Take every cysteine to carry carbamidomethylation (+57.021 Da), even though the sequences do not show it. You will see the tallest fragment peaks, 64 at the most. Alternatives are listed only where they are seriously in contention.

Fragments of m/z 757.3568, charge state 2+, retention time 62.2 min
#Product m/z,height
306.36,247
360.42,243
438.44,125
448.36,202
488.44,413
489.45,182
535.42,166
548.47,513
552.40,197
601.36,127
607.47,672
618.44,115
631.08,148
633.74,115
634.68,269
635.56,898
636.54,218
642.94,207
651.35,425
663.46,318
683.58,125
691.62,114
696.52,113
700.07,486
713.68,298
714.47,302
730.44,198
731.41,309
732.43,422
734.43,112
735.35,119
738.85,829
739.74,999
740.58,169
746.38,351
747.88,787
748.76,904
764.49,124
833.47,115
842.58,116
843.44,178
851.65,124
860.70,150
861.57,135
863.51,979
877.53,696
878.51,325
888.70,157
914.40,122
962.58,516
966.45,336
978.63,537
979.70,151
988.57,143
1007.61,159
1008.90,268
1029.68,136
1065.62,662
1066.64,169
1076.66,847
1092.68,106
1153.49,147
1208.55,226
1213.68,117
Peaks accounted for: y2 306.36, y4 548.47, y5 663.46, y7 863.51, y8 962.58, y9 1076.66, y10 1213.68, y10++ 607.47, y11++ 642.94, y12++ 700.07, b5 552.40, b6 651.35, b9 966.45, b11 1208.55, b7-H2O 734.43, b7-NH3 735.35, b8-H2O 833.47, parent-H2O++ 748.76
Best hit: DNAHNVTVDLEMR
Match probability: 99%
PTMs: none
Chemical formula: C61H100N20O23S
Mass error: -0.0 ppm
Matched intensity: 36%
Bonds covered: 9 of 12
Organism: Saccharomyces cerevisiae
Neutral mass: 1512.699 Da
Stretches of unproven order: T7-V8, L10-E11, M12-R13

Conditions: Material from Saccharomyces cerevisiae was analysed. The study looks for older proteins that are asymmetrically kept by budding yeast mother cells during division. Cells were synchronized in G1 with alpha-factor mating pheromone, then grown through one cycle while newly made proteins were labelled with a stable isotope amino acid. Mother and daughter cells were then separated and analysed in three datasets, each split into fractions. Conditions of this sample: material: mother cells; treatment: alpha-factor synchronization; time: one cell cycle after G1 release; fraction: fraction 4. The digestion used trypsin. The instrument was LTQ Orbitrap. Low-resolution MS/MS; allow 0.5 m/z on fragment masses.